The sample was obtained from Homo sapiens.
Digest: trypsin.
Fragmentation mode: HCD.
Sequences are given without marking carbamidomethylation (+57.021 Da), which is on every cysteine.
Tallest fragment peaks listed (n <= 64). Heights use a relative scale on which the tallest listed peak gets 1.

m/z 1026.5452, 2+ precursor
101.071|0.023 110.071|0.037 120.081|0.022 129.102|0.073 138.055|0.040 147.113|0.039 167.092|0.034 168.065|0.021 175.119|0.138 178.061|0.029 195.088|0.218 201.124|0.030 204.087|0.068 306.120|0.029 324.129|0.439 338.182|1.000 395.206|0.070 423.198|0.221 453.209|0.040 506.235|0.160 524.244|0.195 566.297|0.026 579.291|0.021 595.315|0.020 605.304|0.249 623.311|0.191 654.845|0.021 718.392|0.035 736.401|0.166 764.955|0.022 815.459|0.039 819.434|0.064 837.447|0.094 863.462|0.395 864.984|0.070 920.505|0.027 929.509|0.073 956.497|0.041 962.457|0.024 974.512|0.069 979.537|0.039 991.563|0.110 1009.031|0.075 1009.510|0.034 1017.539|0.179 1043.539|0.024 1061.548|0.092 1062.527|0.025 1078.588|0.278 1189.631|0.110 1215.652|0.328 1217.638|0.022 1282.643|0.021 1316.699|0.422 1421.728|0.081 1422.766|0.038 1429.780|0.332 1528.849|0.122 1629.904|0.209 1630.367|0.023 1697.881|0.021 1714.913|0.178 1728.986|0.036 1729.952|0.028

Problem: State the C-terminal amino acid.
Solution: It is arginine (R).

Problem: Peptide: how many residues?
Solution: The peptide is 18 residues long.

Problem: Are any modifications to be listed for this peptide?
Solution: No, nothing to report.

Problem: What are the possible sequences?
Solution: GHEVTVLTHSKPSLIDYR, probability 99%

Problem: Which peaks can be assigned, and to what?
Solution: H immonium = 110.07, a2 = 167.09, y1 = 175.12, b2 = 195.09, int VT = 201.12, b3-H2O = 306.12, b3 = 324.13, y2 = 338.18, a4 = 395.21, b4 = 423.20, y3 = 453.21, b5-H2O = 506.24, b5 = 524.24, y4 = 566.30, b11++ = 595.32, b6-H2O = 605.30, b6 = 623.31, b7-H2O = 718.39, b7 = 736.40, y14++ = 815.46, b8-H2O = 819.43, b8 = 837.45, y7 = 863.46, y15++ = 864.98, y16-H2O++ = 920.51, y16++ = 929.51, b9-H2O = 956.50, b9 = 974.51, y8 = 991.56, precursor-H2O++ = 1017.54, b10-H2O = 1043.54, b10 = 1061.55, y9 = 1078.59, b11 = 1189.63, y10 = 1215.65, y11 = 1316.70, y12 = 1429.78, y13 = 1528.85, y14 = 1629.90, b16-NH3 = 1697.88, b16 = 1714.91, y15 = 1728.99

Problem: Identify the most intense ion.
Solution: m/z 338.182: y2, the last 2 residues (YR), charge 1+.

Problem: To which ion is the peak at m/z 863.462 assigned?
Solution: The m/z 863.462 peak is y7, meaning the last 7 residues (PSLIDYR), charge 1+.